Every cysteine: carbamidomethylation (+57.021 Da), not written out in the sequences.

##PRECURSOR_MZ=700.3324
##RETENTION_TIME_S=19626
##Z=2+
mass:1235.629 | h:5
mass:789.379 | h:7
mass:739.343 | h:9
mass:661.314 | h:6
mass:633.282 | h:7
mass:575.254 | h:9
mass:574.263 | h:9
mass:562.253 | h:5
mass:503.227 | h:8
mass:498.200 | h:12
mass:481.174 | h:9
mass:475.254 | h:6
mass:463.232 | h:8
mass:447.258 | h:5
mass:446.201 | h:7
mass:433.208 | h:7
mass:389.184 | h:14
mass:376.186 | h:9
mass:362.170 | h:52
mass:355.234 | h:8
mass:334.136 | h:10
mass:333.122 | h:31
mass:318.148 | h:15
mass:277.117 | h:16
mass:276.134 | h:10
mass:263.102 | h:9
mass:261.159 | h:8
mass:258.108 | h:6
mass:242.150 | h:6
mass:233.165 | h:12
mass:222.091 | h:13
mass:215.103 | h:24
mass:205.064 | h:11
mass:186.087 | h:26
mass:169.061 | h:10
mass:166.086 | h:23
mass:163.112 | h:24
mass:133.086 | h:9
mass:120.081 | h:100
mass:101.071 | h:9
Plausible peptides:
1. VDFLGEAGIM[Oxidation]GQF	0.99
Chemical formula: C63H94N14O20S | Intensity explained: 79% | Bond coverage: 7 of 12 | Neutral mass: 1398.650 Da | Order not shown by the fragments: V1-D2, G5-E6, A7-G8, M10-Q12
Ions assigned:
- 166.086: y1
- 498.200: y4
- 739.343: y7
- 215.103: b2
- 362.170: b3
- 475.254: b4
- 661.314: b6
- 789.379: b8
- 276.134: y2-H2O
- 277.117: y2-NH3
- 334.136: y3-NH3
- 481.174: y4-NH3
- 447.258: a4
- 186.087: int(GQ)
- 205.064: int(M[Oxidation]G)
- 233.165: int(FL-CO)
- 242.150: int(AGI)
- 258.108: int(GEA)
- 261.159: int(FL)
- 263.102: int(DF)
- 318.148: int(GIM[Oxidation])
- 333.122: int(M[Oxidation]GQ)
- 376.186: int(DFL)
- 389.184: int(AGIM[Oxidation])
- 433.208: int(DFLG)
- 101.071: imm(Q)
- 120.081: imm(F)

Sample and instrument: Taxonomy: Homo sapiens. Experimental condition: extract: multidrug inhibitor bead kinase enrichment; method: 2 m monolithic silica-C18 column, Q Exactive. The peptide ions were fragmented by HCD.